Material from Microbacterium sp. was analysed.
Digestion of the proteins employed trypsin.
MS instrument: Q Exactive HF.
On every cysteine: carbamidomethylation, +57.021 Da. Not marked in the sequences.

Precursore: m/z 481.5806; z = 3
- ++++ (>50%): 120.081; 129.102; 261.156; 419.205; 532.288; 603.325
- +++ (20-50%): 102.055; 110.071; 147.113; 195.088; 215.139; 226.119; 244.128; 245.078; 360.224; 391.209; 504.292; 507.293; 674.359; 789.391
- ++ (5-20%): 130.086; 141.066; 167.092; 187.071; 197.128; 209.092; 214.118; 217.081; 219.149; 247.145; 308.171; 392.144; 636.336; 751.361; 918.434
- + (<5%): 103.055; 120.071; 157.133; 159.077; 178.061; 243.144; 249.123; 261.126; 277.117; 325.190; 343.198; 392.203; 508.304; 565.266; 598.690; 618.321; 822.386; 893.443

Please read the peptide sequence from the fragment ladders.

Precursor (3+) at m/z 481.5806: neutral mass 1441.720 Da.

Stepping through the y ions from the C-terminus, beginning from water plus a proton (19.018):
y1 147.113: +128.095 = K
y2 261.156: +114.043 = N
y3 360.224: +99.068 = V
y4 507.293: +147.069 = F
y5 636.336: +129.043 = E
y6 751.361: +115.025 = D
y8 893.443: +142.082 = a mass that would fit A + A
Mass difference, last y ion to MH+: 549.28 = residues not identified by this step

Result: <gap 549.28><gap 142.082>DEFVNK, incomplete where a mass is shown.

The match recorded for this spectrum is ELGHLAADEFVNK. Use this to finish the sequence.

ELGHL accounts for the 549.28 gap (calc. 549.291).
AA accounts for the 142.082 gap (calc. 142.074).
Peptide mass: 1441.720 Da (calculated).

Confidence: 99%
Labelled peaks: a1 at 102.055; immonium H at 110.071; immonium F at 120.081; y1-H2O at 129.102; y1-NH3 at 130.086; y1 at 147.113; int AD-CO at 159.077; int GH-CO at 167.092; int AD at 187.071; int GH at 195.088; int VN at 214.118; a2 at 215.139; int DE-CO at 217.081; int FV-CO at 219.149; y2-H2O at 243.144; y2-NH3 at 244.128; int DE at 245.078; int FV at 247.145; int EF-CO at 249.123; y2 at 261.156; int EF at 277.117; int LGH at 308.171; y3-NH3 at 343.198; y3 at 360.224; int DEF at 392.144; b4-H2O at 419.205; y4 at 507.293; b5-H2O at 532.288; b6-H2O at 603.325; y5-H2O at 618.321; y5 at 636.336; b7-H2O at 674.359; y6 at 751.361; b8-H2O at 789.391; y8 at 893.443; b9-H2O at 918.434